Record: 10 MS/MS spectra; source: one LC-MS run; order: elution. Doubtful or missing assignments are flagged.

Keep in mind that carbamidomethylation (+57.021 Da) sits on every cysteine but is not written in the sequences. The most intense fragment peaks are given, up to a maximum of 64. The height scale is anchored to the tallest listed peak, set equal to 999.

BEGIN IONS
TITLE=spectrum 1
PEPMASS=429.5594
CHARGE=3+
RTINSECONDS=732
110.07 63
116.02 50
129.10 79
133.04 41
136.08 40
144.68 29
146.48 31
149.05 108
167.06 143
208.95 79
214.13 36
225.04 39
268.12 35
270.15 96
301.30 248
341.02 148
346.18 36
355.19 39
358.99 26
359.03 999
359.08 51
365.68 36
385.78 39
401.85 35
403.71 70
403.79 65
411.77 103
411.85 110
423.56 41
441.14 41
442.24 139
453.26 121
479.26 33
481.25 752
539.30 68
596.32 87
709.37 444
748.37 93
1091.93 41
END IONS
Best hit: RGPP[Oxidation]GPP[Oxidation]GPP[Oxidation]GPR (prob. 0.65)
Observed mass: 1285.656 Da
Peak annotations: 214.13 b2 | 270.15 y5^2+ | 346.18 b7^2+ | 355.19 y7^2+ | 365.68 b8-H2O^2+ | 403.71 y8^2+ | 423.56 parent-H2O^3+ | 442.24 y4 | 453.26 a5 | 481.25 b5 | 539.30 y5 | 596.32 y6 | 709.37 y7 | 748.37 b8

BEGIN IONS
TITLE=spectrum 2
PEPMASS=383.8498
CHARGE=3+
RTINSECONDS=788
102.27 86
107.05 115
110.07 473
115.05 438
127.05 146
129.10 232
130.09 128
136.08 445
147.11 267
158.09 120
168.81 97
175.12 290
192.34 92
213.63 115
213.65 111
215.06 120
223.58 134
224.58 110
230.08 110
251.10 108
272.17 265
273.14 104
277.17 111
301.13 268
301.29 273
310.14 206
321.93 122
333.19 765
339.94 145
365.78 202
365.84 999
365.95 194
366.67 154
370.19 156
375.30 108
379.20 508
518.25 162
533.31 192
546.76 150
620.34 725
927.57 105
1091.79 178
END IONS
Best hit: GGN[Deamidated]YHSSLGTR (prob. 0.99)
Monoisotopic mass: 1148.5210 Da
Bonds covered: 8 of 10
Observed mass: 1148.528 Da
Peak annotations: 110.07 immonium H | 115.05 b2 | 136.08 immonium Y | 158.09 y1-NH3 | 175.12 y1 | 230.08 b3 | 273.14 internal YH-CO | 301.13 internal YH | 333.19 y3 | 370.19 y7-H2O^2+ | 379.20 y7^2+ | 518.25 y9^2+ | 533.31 y5 | 546.76 y10^2+ | 620.34 y6

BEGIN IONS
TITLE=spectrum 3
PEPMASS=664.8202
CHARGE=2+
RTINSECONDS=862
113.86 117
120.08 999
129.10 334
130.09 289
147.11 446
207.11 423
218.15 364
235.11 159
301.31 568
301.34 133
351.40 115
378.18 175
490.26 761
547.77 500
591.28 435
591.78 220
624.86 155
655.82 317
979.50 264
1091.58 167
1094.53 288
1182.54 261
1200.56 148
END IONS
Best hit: FSN[Deamidated]SGSRITCAK (prob. 0.99)
Monoisotopic mass: 1327.6191 Da
Bonds covered: 6 of 11
Observed mass: 1327.626 Da
Peak annotations: 120.08 immonium F | 129.10 y1-H2O | 130.09 y1-NH3 | 147.11 y1 | 207.11 a2 | 218.15 y2 | 235.11 b2 | 378.18 y3 | 490.26 y9^2+ | 547.77 y10^2+ | 591.28 y11^2+ | 655.82 parent-H2O^2+ | 979.50 y9 | 1094.53 y10

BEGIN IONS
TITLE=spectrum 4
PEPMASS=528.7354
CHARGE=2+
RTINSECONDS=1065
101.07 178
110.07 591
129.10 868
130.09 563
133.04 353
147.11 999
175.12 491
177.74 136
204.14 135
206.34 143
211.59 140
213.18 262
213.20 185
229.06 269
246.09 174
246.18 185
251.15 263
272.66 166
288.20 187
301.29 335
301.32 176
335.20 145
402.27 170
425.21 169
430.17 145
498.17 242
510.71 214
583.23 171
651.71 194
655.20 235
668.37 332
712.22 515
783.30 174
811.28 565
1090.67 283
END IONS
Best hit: MN[Ammonia-loss]CHEGVVK (prob. 0.70)
Observed mass: 1055.456 Da
Peak annotations: 110.07 immonium H | 129.10 y1-H2O | 130.09 y1-NH3 | 133.04 immonium C(cam) | 147.11 y1 | 229.06 b2 | 246.18 y2 | 402.27 y4 | 668.37 y6 | 712.22 b6 | 783.30 a7 | 811.28 b7

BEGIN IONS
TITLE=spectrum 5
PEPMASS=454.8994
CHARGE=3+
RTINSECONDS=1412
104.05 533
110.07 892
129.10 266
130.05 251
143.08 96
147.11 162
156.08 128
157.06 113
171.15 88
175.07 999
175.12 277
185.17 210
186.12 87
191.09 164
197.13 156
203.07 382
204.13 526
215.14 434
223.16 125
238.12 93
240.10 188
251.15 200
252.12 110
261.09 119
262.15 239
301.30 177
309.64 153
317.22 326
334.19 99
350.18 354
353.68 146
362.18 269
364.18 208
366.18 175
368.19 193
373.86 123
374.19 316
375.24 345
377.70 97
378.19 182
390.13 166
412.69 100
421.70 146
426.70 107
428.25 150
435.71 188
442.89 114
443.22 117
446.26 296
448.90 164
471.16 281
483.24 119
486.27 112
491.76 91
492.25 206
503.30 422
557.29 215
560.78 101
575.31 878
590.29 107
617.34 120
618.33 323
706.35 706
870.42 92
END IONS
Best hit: ELHLDHN[Deamidated]QISR (prob. 0.98)
Monoisotopic mass: 1361.6688 Da
Bonds covered: 9 of 10
Observed mass: 1361.676 Da
Peak annotations: 110.07 immonium H | 175.12 y1 | 215.14 a2 | 262.15 y2 | 362.18 b3-H2O | 364.18 b6-H2O^2+ | 366.18 internal HLD | 374.19 y9^3+ | 375.24 y3 | 378.19 y6^2+ | 421.70 b7-H2O^2+ | 426.70 y7-H2O^2+ | 435.71 y7^2+ | 448.90 parent-H2O^3+ | 483.24 y8-H2O^2+ | 486.27 y4-NH3 | 492.25 y8^2+ | 503.30 y4 | 560.78 y9^2+ | 590.29 b5-H2O | 618.33 y5 | 870.42 y7

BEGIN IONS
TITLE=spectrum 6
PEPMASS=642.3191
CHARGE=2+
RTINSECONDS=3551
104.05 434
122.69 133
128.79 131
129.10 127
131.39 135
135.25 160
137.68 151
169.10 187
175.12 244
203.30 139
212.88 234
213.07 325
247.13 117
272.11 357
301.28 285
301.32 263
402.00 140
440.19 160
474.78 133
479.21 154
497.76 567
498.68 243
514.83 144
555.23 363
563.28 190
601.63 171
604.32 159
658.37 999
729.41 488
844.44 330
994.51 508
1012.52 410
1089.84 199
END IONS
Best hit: S[Dehydrated]AMPADAPLCLR (prob. 0.15); or SAMPAD[Dehydrated]APLCLR (prob. 0.10)
Too few site-determining ions to place the modification firmly.
Observed mass: 1282.624 Da
Peak annotations, taking the likeliest candidate: 104.05 immonium M | 169.10 internal PA | 175.12 y1 | 272.11 b3 | 440.19 b5 | 497.76 y9-H2O^2+ | 555.23 b6 | 563.28 y10-H2O^2+ | 658.37 y5 | 729.41 y6 | 844.44 y7 | 994.51 y9-H2O | 1012.52 y9

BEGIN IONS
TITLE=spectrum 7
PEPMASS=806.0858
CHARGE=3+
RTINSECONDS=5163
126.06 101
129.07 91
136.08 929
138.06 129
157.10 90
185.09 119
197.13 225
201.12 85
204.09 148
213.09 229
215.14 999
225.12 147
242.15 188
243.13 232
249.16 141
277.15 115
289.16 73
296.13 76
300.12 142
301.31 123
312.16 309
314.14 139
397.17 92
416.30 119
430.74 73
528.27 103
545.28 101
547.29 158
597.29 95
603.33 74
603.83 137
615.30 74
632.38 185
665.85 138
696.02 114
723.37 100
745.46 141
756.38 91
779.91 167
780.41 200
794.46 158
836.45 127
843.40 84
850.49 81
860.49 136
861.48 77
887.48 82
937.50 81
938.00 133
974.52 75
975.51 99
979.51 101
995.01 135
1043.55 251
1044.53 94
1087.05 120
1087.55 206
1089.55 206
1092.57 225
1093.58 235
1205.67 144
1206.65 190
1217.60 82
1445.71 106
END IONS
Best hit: EISPDTTLLDLQNN[Deamidated]DISELRK picked at isotope +1 (prob. 0.90)
Monoisotopic mass: 2414.2177 Da
Bonds covered: 15 of 20
Observed mass: 2415.236 Da (M+1 peak)
Peak annotations: 215.14 a2 | 225.12 b2-H2O | 243.13 b2 | 300.12 internal SPD | 312.16 b3-H2O | 314.14 internal PDT | 416.30 y3 | 430.74 y7^2+ | 528.27 internal PDTTL | 545.28 y9^2+ | 632.38 y5 | 665.85 y11^2+ | 696.02 y18^3+ | 723.37 y12^2+ | 745.46 y6 | 779.91 y13^2+ | 780.41 y13^2+ isotope | 836.45 y14^2+ | 860.49 y7 | 937.50 y16^2+ | 938.00 y16^2+ isotope | 975.51 y8 | 995.01 y17^2+ | 1043.55 y18^2+ | 1087.05 y19^2+ | 1087.55 y19^2+ isotope | 1089.55 y9 | 1217.60 y10 | 1445.71 y12

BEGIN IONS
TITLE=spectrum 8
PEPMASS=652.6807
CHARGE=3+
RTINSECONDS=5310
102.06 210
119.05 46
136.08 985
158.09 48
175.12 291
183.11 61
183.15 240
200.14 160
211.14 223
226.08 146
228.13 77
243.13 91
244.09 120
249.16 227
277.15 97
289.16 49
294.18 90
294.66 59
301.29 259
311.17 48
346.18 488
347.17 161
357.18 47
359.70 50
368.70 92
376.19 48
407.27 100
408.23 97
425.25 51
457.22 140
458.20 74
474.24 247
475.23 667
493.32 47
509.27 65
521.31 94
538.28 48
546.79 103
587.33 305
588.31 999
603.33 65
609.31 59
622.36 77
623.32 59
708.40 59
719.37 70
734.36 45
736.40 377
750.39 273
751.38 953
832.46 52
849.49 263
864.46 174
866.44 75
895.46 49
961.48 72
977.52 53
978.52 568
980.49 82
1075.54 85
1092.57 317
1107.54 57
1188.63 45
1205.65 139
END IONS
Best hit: IPPVNTNLENLYLQ[Deamidated]GNR (prob. 0.80); or IPPVNTNLENLYLQGN[Deamidated]R (prob. 0.15)
Too few site-determining ions to place the modification firmly.
Observed mass: 1955.020 Da
Peak annotations, taking the likeliest candidate: 102.06 immonium E | 136.08 immonium Y | 158.09 y1-NH3 | 175.12 y1 | 183.15 a2 | 200.14 internal NL-CO | 211.14 b2 | 226.08 internal EN-H2O | 228.13 internal NL | 243.13 internal LE | 244.09 internal EN | 249.16 internal LY-CO | 277.15 internal LY | 289.16 y2 | 294.18 internal PPV | 294.66 y5^2+ | 311.17 internal PVN | 346.18 y3 | 357.18 internal NLE | 376.19 y6^2+ | 407.27 b4 | 408.23 internal PPVN | 457.22 y4-H2O | 458.20 y4-NH3 | 475.23 y4 | 493.32 a5 | 521.31 b5 | 588.31 y5 | 622.36 b6 | 623.32 internal PPVNTN | 708.40 a7 | 719.37 b7-NH3 | 734.36 y6-NH3 | 736.40 b7 | 751.38 y6 | 832.46 b8-NH3 | 849.49 b8 | 864.46 y7 | 961.48 b9-NH3 | 978.52 b9 | 1075.54 b10-NH3 | 1092.57 b10 | 1107.54 y9 | 1188.63 b11-NH3 | 1205.65 b11

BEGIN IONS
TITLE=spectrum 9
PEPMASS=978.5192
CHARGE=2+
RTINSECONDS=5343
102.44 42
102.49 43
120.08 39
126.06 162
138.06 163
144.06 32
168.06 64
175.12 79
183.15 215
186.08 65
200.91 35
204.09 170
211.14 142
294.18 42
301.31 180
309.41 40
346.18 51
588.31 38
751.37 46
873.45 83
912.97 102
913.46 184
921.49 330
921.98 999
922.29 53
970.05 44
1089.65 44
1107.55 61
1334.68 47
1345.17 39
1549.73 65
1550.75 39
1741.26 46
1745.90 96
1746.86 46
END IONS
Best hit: IPPVNTNLENLYLQ[Deamidated]GNR (prob. 0.90); or IPPVNTNLENLYLQGN[Deamidated]R (prob. 0.05)
Too few site-determining ions to place the modification firmly.
Monoisotopic mass: 1955.0112 Da
Bonds covered: 8 of 16
Observed mass: 1955.024 Da
Peak annotations, taking the likeliest candidate: 175.12 y1 | 183.15 a2 | 211.14 b2 | 294.18 internal PPV | 346.18 y3 | 588.31 y5 | 751.37 y6 | 873.45 y15^2+ | 912.97 y16-H2O^2+ | 913.46 y16-NH3^2+ | 921.98 y16^2+ | 1107.55 y9 | 1334.68 y11 | 1745.90 y15

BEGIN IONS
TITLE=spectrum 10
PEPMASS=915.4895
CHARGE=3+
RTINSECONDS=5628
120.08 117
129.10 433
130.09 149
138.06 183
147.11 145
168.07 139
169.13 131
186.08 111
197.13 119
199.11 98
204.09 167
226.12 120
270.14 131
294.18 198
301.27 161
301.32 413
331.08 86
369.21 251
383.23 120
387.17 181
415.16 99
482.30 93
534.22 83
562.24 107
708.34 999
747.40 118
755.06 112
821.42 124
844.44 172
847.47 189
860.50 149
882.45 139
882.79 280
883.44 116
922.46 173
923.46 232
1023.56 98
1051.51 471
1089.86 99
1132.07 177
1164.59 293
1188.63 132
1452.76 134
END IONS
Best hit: VPTAIHQLYLDSNKIETIPN[Ammonia-loss]GYFK (prob. 0.70)
Observed mass: 2743.447 Da
Peak annotations: 120.08 immonium F | 129.10 y1-H2O | 130.09 y1-NH3 | 147.11 y1 | 169.13 a2 | 197.13 b2 | 199.11 internal PT | 270.14 internal PTA | 294.18 y2 | 369.21 b4 | 383.23 internal PTAI | 415.16 internal PN[Ammonia-loss]GY | 482.30 b5 | 562.24 internal PN[Ammonia-loss]GYF | 708.34 y6 | 747.40 y13^2+ | 821.42 y7 | 847.47 b15^2+ | 860.50 b8 | 922.46 y8 | 1023.56 b9 | 1051.51 y9 | 1132.07 y19^2+ | 1164.59 y10 | 1188.63 y20^2+ | 1452.76 b13

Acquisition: The sample analysed here came from Homo sapiens. The sample: material: articular cartilage; clinical group: normal (Collins grade 0-1); treatment: no treatment; time: 21 days culture; medium: low-glucose phenol red-free DMEM. Protease for the digest: trypsin. The instrument in this experiment was Q Exactive HF-X; ions were fragmented by HCD.